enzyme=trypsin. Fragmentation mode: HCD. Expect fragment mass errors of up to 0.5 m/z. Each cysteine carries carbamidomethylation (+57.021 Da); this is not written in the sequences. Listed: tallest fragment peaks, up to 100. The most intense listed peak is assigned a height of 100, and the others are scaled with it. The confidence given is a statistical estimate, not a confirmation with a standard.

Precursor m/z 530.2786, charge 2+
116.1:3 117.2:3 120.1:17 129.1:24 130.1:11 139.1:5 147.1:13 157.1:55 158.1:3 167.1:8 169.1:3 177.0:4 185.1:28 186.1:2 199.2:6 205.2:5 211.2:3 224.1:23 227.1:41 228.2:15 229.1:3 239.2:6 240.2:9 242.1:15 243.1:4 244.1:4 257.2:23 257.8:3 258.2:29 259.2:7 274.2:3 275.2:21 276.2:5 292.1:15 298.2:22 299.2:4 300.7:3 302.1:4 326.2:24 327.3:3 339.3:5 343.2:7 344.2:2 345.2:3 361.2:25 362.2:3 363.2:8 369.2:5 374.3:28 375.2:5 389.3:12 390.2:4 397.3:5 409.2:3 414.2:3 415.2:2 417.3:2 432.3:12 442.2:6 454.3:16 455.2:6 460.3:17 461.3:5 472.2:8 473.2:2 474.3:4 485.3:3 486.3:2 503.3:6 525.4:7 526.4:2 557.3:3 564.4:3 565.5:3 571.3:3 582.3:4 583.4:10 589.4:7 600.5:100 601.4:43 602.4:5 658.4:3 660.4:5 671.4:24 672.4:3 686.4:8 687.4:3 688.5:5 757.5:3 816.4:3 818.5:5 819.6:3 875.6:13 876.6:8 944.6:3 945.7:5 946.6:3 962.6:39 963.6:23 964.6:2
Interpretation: PSGFAPEVQK
Confidence: 0.99
Also possible: none found
Calculated mass: 1058.5397 Da; Error: +2.8 ppm; Bond coverage: 9 of 9; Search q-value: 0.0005; Observed mass: 1058.543 Da; Termini: one end was not made by the enzyme; Order taken from the database: none
Fragment assignments: imm. F = 120.1; y(1)-H2O = 129.1; y(1) = 147.1; a(2) = 157.1; b(2)-H2O = 167.1; b(2) = 185.1; b(3)-H2O = 224.1; b(3) = 242.1; y(2)-H2O = 257.2; y(2)-NH3 = 258.2; y(2) = 275.2; a(4) = 361.2; y(3) = 374.3; y(3) iso1 = 375.2; b(4) = 389.3; b(4) iso1 = 390.2; a(5) = 432.3; b(5)-H2O = 442.2; b(5) = 460.3; b(5) iso1 = 461.3; y(4)-H2O = 485.3; y(4) = 503.3; b(6) = 557.3; y(5)-H2O = 582.3; y(5)-NH3 = 583.4; y(5) = 600.5; y(5) iso1 = 601.4; a(7) = 658.4; y(6) = 671.4; y(6) iso1 = 672.4; b(7) = 686.4; b(7) iso1 = 687.4; a(8) = 757.5; y(7) = 818.5; y(7) iso1 = 819.6; y(8) = 875.6; y(8) iso1 = 876.6; y(9)-H2O = 944.6; y(9) = 962.6; y(9) iso1 = 963.6